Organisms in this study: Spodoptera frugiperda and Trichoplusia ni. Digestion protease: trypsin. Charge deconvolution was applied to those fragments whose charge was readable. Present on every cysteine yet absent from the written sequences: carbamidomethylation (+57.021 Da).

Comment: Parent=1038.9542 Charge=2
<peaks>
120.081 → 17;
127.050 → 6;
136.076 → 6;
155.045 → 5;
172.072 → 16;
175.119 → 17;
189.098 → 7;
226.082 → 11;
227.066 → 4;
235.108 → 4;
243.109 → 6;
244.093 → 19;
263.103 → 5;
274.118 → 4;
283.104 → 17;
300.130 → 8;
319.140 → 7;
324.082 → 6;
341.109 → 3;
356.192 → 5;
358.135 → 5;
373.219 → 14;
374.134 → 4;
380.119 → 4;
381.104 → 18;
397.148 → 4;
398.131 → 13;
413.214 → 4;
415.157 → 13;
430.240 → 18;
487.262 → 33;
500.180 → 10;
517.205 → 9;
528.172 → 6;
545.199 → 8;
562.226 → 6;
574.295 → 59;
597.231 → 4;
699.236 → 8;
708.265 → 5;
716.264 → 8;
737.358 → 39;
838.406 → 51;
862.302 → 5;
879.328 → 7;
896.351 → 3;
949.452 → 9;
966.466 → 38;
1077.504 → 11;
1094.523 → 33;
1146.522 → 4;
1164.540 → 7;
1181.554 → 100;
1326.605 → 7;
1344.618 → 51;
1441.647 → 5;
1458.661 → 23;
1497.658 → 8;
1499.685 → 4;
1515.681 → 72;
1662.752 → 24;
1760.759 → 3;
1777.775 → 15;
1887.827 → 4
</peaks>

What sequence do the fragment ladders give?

For the precursor at m/z 1038.9542 in charge state 2+, the neutral mass is 2075.894 Da.

For the y series, read from the C-terminus and start from water plus a proton (19.018):
y1 175.119: +156.101 = R
y3 373.219: +198.100 = a gap that fits P + T (order open)
y4 430.240: +57.021 = G
y5 487.262: +57.022 = G
y6 574.295: +87.033 = S
y7 737.358: +163.063 = Y
y8 838.406: +101.048 = T
y9 966.466: +128.060 = Q
y10 1094.523: +128.057 = Q
y11 1181.554: +87.031 = S
y12 1344.618: +163.064 = Y
y13 1458.661: +114.043 = N
y14 1515.681: +57.020 = G
y15 1662.752: +147.071 = F
y16 1777.775: +115.023 = D
From the final y ion to the whole peptide (MH+): 299.13 = unidentified residues

Here is the b series, read from the N-terminus and starting from a proton (1.007):
b2 172.072: +171.065 = a gap that fits G + N (order open)
b3 300.130: +128.058 = Q
b4 415.157: +115.027 = D
b5 562.226: +147.069 = F
b(n) 896.351: +334.125 = unidentified residues

The steps fix <gap 171.065>QDFGNYSQQTYSGG<gap 198.100>R, where a mass stands for residues that they leave open.

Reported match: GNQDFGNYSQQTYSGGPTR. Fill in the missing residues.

GN accounts for the 171.065 gap (calc. 171.064).
PT accounts for the 198.100 gap (calc. 198.100).
Its calculated mass is 2075.893 Da, and the precursor gives 2075.894.

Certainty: almost certain
Annotation: 120.081: imm. F | 136.076: imm. Y | 155.045: b2-NH3 | 172.072: b2 | 175.119: y1 | 235.108: internal DF-CO | 243.109: internal NQ | 244.093: internal QD | 263.103: internal DF | 283.104: b3-NH3 | 300.130: b3 | 319.140: internal FGN | 356.192: y3-NH3 | 358.135: internal NQD | 373.219: y3 | 397.148: b4-H2O | 398.131: b4-NH3 | 413.214: y4-NH3 | 415.157: b4 | 430.240: y4 | 487.262: y5 | 545.199: b5-NH3 | 562.226: b5 | 574.295: y6 | 716.264: b7-NH3 | 737.358: y7 | 838.406: y8 | 879.328: b8-NH3 | 896.351: b8 | 966.466: y9 | 1077.504: y10-NH3 | 1094.523: y10 | 1181.554: y11 | 1326.605: y12-H2O | 1344.618: y12 | 1458.661: y13 | 1515.681: y14 | 1662.752: y15 | 1760.759: y16-NH3 | 1777.775: y16 | 1887.827: y17-H2O